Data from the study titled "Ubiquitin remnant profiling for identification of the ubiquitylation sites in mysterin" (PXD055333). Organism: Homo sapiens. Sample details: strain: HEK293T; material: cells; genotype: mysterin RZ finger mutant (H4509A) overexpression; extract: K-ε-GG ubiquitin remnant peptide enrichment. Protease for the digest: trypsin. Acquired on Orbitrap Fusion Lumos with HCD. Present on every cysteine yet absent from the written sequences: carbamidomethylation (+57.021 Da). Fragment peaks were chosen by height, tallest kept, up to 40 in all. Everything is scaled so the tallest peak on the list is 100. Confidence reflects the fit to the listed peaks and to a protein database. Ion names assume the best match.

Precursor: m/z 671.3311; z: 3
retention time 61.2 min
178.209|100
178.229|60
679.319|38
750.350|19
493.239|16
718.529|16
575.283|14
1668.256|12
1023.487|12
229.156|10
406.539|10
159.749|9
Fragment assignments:
493.239 y5
679.319 y6
750.350 y7
1023.487 y9
575.283 b9^2
Best hit: DGHLNK(gg)PICIAWSSSGR
How sure: highly likely
Mods: a diglycine remnant of ubiquitin on K6
Formula: C85H134N28O27S
Precursor error: +1.0 ppm
Intensity explained: 31%
Bonds covered: 5 of 16
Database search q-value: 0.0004
From protein: Deubiquitinating protein VCPIP1 (VCPIP1, Q96JH7)
Stretches of unproven order: D1-I8, S13-R17